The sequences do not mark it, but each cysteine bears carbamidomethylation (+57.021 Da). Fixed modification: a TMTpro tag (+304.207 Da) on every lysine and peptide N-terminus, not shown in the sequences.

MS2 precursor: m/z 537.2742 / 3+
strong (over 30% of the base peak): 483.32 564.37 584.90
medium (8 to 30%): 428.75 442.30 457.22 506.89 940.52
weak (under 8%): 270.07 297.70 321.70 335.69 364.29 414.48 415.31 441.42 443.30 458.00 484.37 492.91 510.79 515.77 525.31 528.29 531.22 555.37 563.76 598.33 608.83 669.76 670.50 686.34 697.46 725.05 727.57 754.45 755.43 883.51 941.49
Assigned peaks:
483.32: y4
598.33: y5
754.45: y7
883.51: y8
940.52: y9
584.90: y11^2
335.69: b3^2
364.29: b4^2
428.75: b5^2
457.22: b6^2
506.89: b7^2
564.37: b8^2
669.76: b10^2
555.37: b8-18^2
442.30: b1 or y8^2
484.37: y4 iso1
755.43: y7 iso1
941.49: y9 iso1
Candidate peptides:
#1 HPMGEGVDPNPR	high, 99%
Formula: C62[13C]7H109N19[15N]2O21S | Bond coverage: 8 of 11 | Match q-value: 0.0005 | Neutral mass: 1608.801 Da | Order taken from the database: P2-M3, P9-N10, P11-R12

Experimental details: Sample species: Streptomyces venezuelae. Sample conditions: strain: NRRL B-65442; material: mycelium from agar colonies; time: 5 days; mixed channels: wild type and mtrA deletion, each on MYM agar and R2YE agar; genome: NZ_CP018074.1. Proteolytic enzyme: trypsin. MS2 spectra: CID, acquired on Orbitrap Eclipse. Low-resolution MS/MS; allow 0.5 m/z on fragment masses.